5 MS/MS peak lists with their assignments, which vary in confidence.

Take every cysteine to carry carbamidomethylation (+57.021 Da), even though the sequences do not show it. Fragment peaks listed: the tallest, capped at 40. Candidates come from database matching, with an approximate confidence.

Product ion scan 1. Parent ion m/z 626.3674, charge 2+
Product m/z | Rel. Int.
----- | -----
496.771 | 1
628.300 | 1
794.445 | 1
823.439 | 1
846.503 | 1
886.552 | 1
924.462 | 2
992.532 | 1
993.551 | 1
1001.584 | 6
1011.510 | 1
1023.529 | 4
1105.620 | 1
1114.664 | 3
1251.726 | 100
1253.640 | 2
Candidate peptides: {"HLDLK[hydroxyisobutyryl]EVALK": "unlikely, 35%"}
Marked peaks:
1251.73 → parent
1001.58 → y8
1114.66 → y9
1105.62 → b9
886.55 → y7
992.53 → b8
496.77 → b8^2

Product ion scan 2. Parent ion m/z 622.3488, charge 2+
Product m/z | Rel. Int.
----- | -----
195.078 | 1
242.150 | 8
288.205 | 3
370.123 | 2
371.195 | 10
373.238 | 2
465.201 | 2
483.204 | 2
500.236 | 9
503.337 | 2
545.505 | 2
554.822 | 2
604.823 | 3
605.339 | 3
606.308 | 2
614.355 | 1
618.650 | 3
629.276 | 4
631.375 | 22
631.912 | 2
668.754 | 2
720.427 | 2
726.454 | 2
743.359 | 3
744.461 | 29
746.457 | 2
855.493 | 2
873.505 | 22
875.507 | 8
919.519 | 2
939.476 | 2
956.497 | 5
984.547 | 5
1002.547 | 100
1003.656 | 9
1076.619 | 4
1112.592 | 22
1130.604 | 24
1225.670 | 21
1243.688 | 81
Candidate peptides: {"IQEELEK[hydroxyisobutyryl]LR": "probable, 90%"}
Marked peaks:
1002.55 → y7
1243.69 → parent
744.46 → y5
1130.60 → y8
1112.59 → y8-18
631.38 → y4
873.51 → y6
371.20 → b3
500.24 → b4
242.15 → b2
984.55 → y7-18
956.50 → b7
288.21 → y2
939.48 → b7-17
726.45 → y5-18
483.20 → b4-17
855.49 → y6-18
614.36 → y4-17

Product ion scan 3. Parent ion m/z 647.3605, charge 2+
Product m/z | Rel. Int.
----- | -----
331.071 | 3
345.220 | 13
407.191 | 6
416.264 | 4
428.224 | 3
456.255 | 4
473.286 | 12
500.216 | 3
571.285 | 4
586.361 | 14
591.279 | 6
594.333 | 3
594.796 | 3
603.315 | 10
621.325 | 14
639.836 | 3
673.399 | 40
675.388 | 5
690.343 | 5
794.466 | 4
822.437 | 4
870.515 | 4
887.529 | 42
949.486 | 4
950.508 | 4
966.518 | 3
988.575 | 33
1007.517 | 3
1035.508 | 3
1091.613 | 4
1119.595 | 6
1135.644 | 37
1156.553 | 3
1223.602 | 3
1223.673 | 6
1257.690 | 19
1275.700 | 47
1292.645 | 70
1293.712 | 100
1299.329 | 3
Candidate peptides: {"ASFTK[hydroxyisobutyryl]SLQGIR": "probable, 90%"}
Marked peaks:
1293.71 → parent
887.53 → y7
673.40 → y6
1135.64 → y9
988.58 → y8
586.36 → y5
621.33 → b5
345.22 → y3
473.29 → y4
603.32 → b5-18
1119.60 → b10
407.19 → b4
690.34 → b6-18
456.26 → y4-17
1091.61 → a10
870.52 → y7-17
949.49 → b8

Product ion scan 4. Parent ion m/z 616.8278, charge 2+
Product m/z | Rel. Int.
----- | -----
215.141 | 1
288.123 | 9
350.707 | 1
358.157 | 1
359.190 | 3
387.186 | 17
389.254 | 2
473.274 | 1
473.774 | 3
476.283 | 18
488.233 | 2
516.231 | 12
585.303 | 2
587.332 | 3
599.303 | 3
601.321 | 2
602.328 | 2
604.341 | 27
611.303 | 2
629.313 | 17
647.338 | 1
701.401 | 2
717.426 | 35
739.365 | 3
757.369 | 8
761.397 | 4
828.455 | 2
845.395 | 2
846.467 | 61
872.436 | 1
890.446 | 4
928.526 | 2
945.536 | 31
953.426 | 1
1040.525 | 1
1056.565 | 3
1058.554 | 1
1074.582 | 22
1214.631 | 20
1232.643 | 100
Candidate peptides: {"SAEVELQSK[hydroxyisobutyryl]R": "probable, 90%"}
Marked peaks:
1232.64 → parent
846.47 → y6
717.43 → y5
945.54 → y7
604.34 → y4
1074.58 → y8
476.28 → y3
387.19 → b4
629.31 → b6
516.23 → b5
288.12 → b3
757.37 → b7
1056.57 → y8-18
359.19 → a4
739.37 → b7-18
389.25 → y2
611.30 → b6-18
828.46 → y6-18
928.53 → y7-17
601.32 → a6
488.23 → a5
1058.55 → b9
350.71 → y5-17^2
473.27 → y7^2
1040.53 → b9-18

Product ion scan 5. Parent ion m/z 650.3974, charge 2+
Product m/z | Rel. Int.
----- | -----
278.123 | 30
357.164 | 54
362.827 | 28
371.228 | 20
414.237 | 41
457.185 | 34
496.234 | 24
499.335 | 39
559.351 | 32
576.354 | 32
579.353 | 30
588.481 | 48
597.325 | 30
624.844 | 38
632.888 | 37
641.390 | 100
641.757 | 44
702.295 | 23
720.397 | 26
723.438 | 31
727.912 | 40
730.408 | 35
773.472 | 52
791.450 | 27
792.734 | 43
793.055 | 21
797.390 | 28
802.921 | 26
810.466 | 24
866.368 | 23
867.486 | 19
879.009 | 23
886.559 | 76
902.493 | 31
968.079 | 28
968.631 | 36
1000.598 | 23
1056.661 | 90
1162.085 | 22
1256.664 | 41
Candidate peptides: {"AATGILK[hydroxyisobutyryl]LLADK": "possible, 40%"}
Marked peaks:
641.39 → parent-18^2
1056.66 → y9
886.56 → y7
773.47 → y6
414.24 → b5
559.35 → y5
723.44 → b7-18
579.35 → y10^2
371.23 → b7^2

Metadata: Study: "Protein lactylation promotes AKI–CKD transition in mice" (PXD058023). The origin of the sample is Mus musculus. Proteins were subjected to digestion with trypsin. Instrument: timsTOF Pro. Processing: isotope clusters collapsed and converted to charge 1; other peaks left as measured.